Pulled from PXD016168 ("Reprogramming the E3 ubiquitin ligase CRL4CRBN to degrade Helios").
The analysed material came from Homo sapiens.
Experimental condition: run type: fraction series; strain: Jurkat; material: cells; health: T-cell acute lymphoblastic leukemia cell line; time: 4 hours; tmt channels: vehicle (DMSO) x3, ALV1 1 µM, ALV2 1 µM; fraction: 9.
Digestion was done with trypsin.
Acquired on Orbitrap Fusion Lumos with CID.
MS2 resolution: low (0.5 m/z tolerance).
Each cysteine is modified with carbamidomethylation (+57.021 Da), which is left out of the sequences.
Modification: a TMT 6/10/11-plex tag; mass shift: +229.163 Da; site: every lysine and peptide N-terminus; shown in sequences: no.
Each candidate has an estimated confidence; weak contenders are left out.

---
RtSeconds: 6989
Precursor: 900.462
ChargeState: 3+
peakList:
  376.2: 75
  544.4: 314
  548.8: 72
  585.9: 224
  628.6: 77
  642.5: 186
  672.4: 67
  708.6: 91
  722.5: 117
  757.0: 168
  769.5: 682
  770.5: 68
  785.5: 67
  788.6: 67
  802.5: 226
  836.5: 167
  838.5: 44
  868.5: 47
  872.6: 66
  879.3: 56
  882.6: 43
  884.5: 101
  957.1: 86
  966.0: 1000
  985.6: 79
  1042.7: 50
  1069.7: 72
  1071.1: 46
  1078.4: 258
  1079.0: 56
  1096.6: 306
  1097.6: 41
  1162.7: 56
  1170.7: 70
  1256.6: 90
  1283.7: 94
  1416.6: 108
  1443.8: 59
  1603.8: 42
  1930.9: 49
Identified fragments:
y1: 376.2
y3: 544.4
y5: 769.5
y6: 884.5
y8: 1096.6
y8^2: 548.8
y9: 1256.6
y10: 1416.6
y10^2: 708.6
b5: 785.5
b6: 872.6
b7: 985.6
b8: 1042.7
b9: 1170.7
b9^2: 585.9
b10: 1283.7
b10^2: 642.5
b11: 1443.8
b11^2: 722.5
b12: 1603.8
b12^2: 802.5
b15: 1930.9
b15^2: 966.0
b17^2: 1078.4
b19^2: 1162.7
b15-H2O^2: 957.1
b17-H2O^2: 1069.7
y5+i: 770.5
y8+i: 1097.6
Assignment: TFGHLSLGQICCPDDPQPAK
Reliability: 99%
Modified residues: only the fixed ones | Formula: C112[13C]8H189N29[15N]2O35S2 | Theoretical neutral mass: 2698.3613 Da | Cleavages seen: 12 of 19 | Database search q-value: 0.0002 | Source protein: Microtubule-actin cross-linking factor 1, isoforms 6/7 (MACF1, O94854) | Position in protein: 385-404 | Neutral mass: 2698.364 Da | Order not shown by the fragments: T1-L5, P13-D14, P16-Q17, P18-A19